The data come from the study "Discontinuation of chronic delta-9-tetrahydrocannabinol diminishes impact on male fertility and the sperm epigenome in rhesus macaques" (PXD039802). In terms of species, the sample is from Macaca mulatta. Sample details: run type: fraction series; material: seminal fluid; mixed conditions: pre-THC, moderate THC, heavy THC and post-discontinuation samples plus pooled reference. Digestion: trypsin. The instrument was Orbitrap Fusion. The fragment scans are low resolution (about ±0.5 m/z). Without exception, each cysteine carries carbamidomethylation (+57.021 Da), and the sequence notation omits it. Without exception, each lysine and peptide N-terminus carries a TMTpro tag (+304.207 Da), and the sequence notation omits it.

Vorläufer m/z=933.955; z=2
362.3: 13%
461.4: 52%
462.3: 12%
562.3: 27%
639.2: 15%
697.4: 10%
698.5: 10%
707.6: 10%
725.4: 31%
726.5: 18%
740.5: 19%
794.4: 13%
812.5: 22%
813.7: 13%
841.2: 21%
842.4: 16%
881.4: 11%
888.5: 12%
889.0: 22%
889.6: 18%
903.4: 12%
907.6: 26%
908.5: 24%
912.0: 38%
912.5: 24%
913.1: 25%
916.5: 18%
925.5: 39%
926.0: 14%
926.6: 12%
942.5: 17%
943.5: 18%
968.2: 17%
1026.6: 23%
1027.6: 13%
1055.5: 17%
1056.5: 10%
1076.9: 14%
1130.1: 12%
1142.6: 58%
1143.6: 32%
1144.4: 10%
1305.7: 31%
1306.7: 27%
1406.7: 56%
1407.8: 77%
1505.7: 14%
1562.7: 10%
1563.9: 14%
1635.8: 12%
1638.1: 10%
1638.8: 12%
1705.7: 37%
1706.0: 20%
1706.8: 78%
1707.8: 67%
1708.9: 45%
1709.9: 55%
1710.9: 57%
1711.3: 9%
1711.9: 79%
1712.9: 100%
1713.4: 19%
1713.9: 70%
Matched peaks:
639.2	y5+
942.5	y8+
1055.5	y9+
1142.6	y10+
1305.7	y11+
1406.7	y12+
1505.7	y13+
362.3	b1+
461.4	b2+
562.3	b3+
725.4	b4+
812.5	b5+
1026.6	b7+
1635.8	b12+
707.6	b4-H2O+
794.4	b5-H2O+
907.6	b6-H2O+
697.4	a4+
726.5	b4+ M+1
813.7	b5+ M+1
1027.6	b7+ M+1
1056.5	y9+ M+1
1143.6	y10+ M+1
1306.7	y11+ M+1
Call: GVTYSLTTTCCSGR (prob. 0.99)
PTMs: only the fixed ones
Matched intensity: 32%
Backbone bonds with an ion: 9 of 13
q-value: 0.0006
Precursor neutral mass: 1865.895 Da